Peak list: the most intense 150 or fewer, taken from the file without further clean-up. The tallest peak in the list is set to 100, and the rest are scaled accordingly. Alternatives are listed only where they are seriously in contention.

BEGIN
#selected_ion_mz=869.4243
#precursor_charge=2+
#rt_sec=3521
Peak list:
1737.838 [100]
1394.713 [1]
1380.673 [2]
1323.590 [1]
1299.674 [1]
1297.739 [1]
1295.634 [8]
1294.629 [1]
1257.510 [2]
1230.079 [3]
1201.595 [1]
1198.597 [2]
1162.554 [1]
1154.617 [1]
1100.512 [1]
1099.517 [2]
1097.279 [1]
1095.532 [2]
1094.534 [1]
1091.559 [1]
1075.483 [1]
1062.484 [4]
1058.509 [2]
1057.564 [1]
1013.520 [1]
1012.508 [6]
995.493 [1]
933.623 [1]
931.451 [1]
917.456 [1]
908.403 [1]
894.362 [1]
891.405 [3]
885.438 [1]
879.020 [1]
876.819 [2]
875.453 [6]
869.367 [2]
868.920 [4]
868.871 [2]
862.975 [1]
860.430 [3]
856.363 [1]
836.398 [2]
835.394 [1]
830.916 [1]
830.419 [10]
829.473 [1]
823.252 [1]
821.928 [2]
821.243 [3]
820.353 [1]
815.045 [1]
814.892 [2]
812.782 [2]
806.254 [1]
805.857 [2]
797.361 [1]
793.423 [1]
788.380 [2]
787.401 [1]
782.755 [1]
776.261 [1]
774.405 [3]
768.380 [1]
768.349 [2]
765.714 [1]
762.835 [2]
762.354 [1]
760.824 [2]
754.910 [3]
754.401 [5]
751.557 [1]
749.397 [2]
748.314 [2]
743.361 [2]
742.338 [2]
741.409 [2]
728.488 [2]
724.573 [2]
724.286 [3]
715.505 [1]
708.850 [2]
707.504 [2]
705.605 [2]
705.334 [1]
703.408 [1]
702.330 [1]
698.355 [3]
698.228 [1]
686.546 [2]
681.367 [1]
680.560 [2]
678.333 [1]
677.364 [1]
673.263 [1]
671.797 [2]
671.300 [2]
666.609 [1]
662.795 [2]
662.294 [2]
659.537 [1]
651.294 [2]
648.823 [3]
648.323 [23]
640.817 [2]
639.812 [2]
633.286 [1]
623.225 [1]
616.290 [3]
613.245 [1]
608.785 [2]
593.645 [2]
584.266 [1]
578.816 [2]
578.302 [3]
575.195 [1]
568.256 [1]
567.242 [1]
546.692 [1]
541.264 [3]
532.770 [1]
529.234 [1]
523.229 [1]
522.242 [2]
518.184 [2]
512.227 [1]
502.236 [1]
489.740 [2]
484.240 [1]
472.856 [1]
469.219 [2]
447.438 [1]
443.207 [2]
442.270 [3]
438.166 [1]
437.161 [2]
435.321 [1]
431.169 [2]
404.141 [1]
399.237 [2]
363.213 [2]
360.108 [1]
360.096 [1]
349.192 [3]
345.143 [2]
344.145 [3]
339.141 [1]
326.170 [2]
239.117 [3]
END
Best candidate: DDIVPWHTSVQVADR
Probability: 99%
Runners-up: none found
Mass error: -8.1 ppm; Intensity explained: 43%; Cleavages seen: 8 of 14; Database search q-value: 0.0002; Protein match: Palmitoyl-protein thioesterase ABHD10, mitochondrial (ABHD10, Q5E9H9)
Fragment ions: 1737.838 [precursor], 648.323 [y11 2+], 1295.634 [y11], 875.453 [y8], 1012.508 [y9], 754.401 [y13 2+], 860.430 [precursor-H2O 2+], 648.823 [y11 2+ isotope], 344.145 [b3], 774.405 [y7], 443.207 [b4], 639.812 [b11 2+], 1198.597 [y10], 1013.520 [y9 isotope], 1394.713 [y12], 995.493 [y9-NH3]

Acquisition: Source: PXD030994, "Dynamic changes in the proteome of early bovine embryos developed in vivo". Sampled organism(s): Bos taurus. The study follows proteome changes across preimplantation development of bovine embryos produced in vivo in superovulated, inseminated donor cows. Pools of embryos at successive stages (8-12 cell, morula, compact morula, blastocyst in these runs) were compared by label-free spectral counting, with pairwise comparisons between consecutive stages. Experimental condition: strain: Holstein (donor dams); material: pooled embryos; setting: developed in vivo; time: 8-12 cell stage. Proteolytic enzyme: trypsin. MS instrument: timsTOF Pro.